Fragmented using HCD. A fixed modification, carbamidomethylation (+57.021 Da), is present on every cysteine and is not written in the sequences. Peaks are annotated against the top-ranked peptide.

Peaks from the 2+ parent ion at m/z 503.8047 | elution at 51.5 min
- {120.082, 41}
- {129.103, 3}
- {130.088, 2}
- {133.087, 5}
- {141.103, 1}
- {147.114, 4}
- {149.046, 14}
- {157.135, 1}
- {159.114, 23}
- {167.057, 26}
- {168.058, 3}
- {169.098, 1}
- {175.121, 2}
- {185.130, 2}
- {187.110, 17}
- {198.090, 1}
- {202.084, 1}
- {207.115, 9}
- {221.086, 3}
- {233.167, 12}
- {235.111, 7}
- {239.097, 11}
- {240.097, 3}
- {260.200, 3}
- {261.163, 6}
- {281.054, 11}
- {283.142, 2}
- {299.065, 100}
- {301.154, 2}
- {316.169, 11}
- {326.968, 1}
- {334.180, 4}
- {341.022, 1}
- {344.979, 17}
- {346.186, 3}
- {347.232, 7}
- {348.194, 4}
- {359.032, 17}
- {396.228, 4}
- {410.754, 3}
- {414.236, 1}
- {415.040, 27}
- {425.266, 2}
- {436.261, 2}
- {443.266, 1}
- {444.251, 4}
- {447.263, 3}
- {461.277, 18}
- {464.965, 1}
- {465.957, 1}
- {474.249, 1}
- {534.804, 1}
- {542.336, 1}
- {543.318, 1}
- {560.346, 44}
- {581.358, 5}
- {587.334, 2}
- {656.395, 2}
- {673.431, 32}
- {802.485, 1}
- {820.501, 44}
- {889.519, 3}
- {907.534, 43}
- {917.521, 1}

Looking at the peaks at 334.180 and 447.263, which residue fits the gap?
The spacing of 113.083 matches leucine or isoleucine (L/I), whose residue mass is 113.084.

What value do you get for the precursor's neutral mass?
Evaluating 2 × (m/z − 1.00728) gives 1005.595 Da.

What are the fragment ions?
| m/z | ion |
|---|---|
| 147.114 | y_1 |
| 260.200 | y_2 |
| 347.232 | y_3 |
| 461.277 | y_4 |
| 560.346 | y_5 |
| 673.431 | y_6 |
| 820.501 | y_7 |
| 410.754 | y_7++ |
| 907.534 | y_8 |
| 187.110 | b_2 |
| 334.180 | b_3 |
| 447.263 | b_4 |
| 129.103 | y_1-H2O |
| 130.088 | y_1-NH3 |
| 443.266 | y_4-H2O |
| 444.251 | y_4-NH3 |
| 542.336 | y_5-H2O |
| 543.318 | y_5-NH3 |
| 802.485 | y_7-H2O |
| 889.519 | y_8-H2O |
| 169.098 | b_2-H2O |
| 316.169 | b_3-H2O |
| 159.114 | a_2 |
| 202.084 | int(NS) |
| 207.115 | int(SF-CO) |
| 233.167 | int(FL-CO) |
| 235.111 | int(SF) |
| 261.163 | int(FL) |
| 283.142 | int(VNS-H2O) |
| 301.154 | int(VNS) |
| 348.194 | int(SFL) |
| 414.236 | int(LVNS) |
| 120.082 | imm. F |

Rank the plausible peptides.
VSFLVNSLK
Reliability: near certain